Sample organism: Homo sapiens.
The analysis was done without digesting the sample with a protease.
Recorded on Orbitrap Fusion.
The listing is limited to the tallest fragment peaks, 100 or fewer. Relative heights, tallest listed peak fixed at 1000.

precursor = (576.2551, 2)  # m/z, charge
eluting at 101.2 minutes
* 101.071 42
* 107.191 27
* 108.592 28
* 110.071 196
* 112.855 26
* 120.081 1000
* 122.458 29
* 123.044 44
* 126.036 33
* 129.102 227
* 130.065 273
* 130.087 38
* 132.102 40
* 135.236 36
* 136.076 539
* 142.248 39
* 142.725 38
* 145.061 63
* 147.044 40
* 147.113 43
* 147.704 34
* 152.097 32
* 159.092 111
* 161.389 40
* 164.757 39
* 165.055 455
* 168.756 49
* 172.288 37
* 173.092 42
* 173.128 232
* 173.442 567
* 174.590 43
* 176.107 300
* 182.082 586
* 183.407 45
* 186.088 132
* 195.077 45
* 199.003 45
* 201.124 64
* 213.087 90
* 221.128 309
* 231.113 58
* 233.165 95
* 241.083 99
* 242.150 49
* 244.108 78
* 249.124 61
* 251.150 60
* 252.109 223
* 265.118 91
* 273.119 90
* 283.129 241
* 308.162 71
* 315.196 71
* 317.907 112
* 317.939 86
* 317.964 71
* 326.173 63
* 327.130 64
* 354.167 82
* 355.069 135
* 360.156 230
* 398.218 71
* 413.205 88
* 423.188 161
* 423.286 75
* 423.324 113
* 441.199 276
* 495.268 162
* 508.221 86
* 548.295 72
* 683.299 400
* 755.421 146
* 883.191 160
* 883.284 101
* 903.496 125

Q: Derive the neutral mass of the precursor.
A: A neutral mass of 1150.496 Da follows from (m/z − 1.00728) × 2.

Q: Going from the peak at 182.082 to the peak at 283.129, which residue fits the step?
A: The gap is 101.047, which matches threonine (T), residue mass 101.048.

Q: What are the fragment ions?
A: 101.07 is immonium Q, 136.08 is immonium Y, 159.09 is immonium W, 182.08 is y1, 213.09 is a2, 241.08 is b2, 265.12 is y2-H2O, 273.12 is internal-SGQ, 283.13 is y2, 326.17 is a3, 354.17 is b3, 413.21 is a4, 423.19 is b4-H2O, 441.20 is b4, 508.22 is y4-H2O, 683.30 is b7

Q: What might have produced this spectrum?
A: (pyro)-QELSGQGWTY
Probability: 99%
Runners-up: none found

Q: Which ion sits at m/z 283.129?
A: The ion y2 gives the peak at m/z 283.129; it corresponds to the last 2 residues (TY), charge 1+.

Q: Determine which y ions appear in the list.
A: y1 and y2.

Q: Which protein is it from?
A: Kinesin-like protein KIFC1 (KIFC1, Q9BW19), residues 446 to 455.